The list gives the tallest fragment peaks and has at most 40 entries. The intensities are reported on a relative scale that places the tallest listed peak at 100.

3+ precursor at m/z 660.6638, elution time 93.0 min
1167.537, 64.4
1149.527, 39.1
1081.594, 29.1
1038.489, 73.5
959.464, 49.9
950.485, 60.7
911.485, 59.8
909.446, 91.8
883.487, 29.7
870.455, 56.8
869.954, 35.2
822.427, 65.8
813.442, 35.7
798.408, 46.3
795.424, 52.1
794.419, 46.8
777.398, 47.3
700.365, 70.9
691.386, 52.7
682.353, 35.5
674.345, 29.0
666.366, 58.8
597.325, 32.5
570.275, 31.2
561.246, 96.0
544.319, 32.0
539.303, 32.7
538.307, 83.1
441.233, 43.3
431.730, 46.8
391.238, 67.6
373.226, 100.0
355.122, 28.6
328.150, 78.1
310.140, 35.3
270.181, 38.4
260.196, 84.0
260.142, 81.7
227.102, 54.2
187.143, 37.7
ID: MKIPETLEEDQQFMLK
Probability correct: 99%
Molecular formula: C87H142N20O28S2; Calculated monoisotopic mass: 1978.9744 Da; Explained intensity: 57%; Bond coverage: 11 of 15; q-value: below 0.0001; Source protein: Translocation protein SEC63 homolog (SEC63, Q9UGP8); Residues: 312-327; Precursor neutral mass: 1978.970 Da
Peak annotations: 373.23 [b3], 909.45 [y7], 260.20 [y2], 538.31 [y4], 260.14 [b2], 328.15 [int. PET], 1038.49 [y8], 700.37 [b6], 391.24 [y3], 1167.54 [y9], 666.37 [y5], 227.10 [int. PE], 777.40 [y6-NH3], 794.42 [y6], 441.23 [int. IPET], 1149.53 [y9-H2O], 813.44 [b7], 682.35 [b6-H2O], 310.14 [int. PET-H2O], 570.28 [int. PETLE]
Further peaks fit a co-eluting peptide: EAGLQMFGQLAR [z=2] - 544.32 [y5], 691.39 [y6], 822.43 [y7], 950.49 [y8]

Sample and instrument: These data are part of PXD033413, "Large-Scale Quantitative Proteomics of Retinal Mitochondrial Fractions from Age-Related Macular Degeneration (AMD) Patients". The sample analysed here came from Homo sapiens. Conditions of this sample: material: retinal pigment epithelium, organelle-enriched fraction; clinical group: no AMD (Minnesota Grading System stage 1). The protease used was trypsin. MS instrument: Orbitrap Fusion Lumos.